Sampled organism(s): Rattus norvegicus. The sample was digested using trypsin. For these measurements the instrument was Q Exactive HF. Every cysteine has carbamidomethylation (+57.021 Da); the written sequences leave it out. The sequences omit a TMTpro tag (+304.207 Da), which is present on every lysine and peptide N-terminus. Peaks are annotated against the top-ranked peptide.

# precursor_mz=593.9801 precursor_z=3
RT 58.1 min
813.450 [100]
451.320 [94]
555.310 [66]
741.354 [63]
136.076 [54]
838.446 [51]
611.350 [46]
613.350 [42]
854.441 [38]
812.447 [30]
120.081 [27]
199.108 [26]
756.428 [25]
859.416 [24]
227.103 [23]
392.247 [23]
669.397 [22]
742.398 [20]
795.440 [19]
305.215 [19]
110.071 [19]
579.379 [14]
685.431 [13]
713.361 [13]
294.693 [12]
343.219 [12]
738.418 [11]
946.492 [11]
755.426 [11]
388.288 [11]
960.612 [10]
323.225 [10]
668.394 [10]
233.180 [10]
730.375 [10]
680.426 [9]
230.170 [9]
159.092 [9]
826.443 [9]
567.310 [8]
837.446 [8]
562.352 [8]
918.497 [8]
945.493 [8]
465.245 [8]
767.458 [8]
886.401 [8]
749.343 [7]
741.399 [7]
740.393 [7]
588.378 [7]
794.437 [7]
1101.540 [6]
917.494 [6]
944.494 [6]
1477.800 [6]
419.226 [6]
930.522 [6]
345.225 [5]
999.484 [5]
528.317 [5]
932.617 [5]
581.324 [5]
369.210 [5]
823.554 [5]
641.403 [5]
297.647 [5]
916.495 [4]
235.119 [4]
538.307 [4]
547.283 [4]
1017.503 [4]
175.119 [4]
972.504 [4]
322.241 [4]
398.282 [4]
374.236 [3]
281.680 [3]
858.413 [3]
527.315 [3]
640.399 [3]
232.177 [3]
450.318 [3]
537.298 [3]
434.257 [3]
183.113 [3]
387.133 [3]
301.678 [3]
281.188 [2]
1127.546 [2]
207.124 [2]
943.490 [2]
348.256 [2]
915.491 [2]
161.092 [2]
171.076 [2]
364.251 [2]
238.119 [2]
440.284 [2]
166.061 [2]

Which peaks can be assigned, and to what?
y1 451.320
y2 611.350
y3 740.393
y4 837.446
y4++ 419.226
b1 392.247
b2 555.310
b3 668.394
b4 755.426
b5 812.447
b6 943.490
b2-H2O 537.298
b5-H2O 794.437
a1 364.251
a2 527.315
a3 640.399
a6 915.491
internal PEC 387.133
Y immonium 136.076
cleaved tag 305.215

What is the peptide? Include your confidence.
SYLSGMPECK
Conf.: 99%

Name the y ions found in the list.
y1, y2, y3 and y4.